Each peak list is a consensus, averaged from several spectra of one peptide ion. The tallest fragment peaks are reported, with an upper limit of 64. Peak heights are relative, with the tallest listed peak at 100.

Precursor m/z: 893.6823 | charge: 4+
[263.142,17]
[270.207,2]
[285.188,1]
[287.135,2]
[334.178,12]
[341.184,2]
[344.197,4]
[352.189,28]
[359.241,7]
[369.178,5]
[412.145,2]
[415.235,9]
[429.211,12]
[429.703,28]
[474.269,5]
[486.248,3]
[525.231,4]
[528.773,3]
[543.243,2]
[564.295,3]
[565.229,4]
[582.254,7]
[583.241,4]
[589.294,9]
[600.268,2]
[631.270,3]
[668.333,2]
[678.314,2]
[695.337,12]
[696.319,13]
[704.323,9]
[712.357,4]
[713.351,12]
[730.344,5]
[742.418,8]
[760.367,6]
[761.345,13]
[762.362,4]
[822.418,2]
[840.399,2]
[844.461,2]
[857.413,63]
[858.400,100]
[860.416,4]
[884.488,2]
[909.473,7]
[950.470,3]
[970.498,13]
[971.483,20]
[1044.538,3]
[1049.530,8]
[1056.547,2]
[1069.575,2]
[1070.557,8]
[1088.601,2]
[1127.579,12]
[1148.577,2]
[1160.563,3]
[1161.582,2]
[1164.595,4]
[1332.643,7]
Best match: EAN[+0.9840]NLGIPVFAIVDTNSDPDGVDFVIPGN[+0.9840]DDAIR
Estimated confidence: possible, 50%
Not ruled out: EANN[+0.9840]LGIPVFAIVDTNSDPDGVDFVIPGN[+0.9840]DDAIR - possible, 40%
Source protein: Small ribosomal subunit protein uS2 (rpsB, P0A7V0) | Position in protein: 175-208
Peak assignments for the leading candidate: {"y8": 858.400, "y8^2+": 429.703, "y9": 971.483, "b7-NH3": 696.319, "y7": 761.345, "b7-H2O": 695.337, "b11": 1127.579, "b7": 713.351, "y6": 704.323, "y5": 589.294, "internal PVFA": 415.235, "y10": 1070.557, "y3": 359.241, "b6-H2O": 582.254, "b9": 909.473, "y12": 1332.643, "y4": 474.269, "internal PDGV": 369.178, "internal PVF": 344.197, "b5-H2O": 525.231, "b6-NH3": 583.241, "y9^2+": 486.248, "internal PDGVDF": 631.270, "b5": 543.243, "b10": 1056.547, "y8-H2O": 840.399, "b6": 600.268, "b4-H2O": 412.145}

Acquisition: The analysed material came from Escherichia coli. Precursor fragmentation: HCD.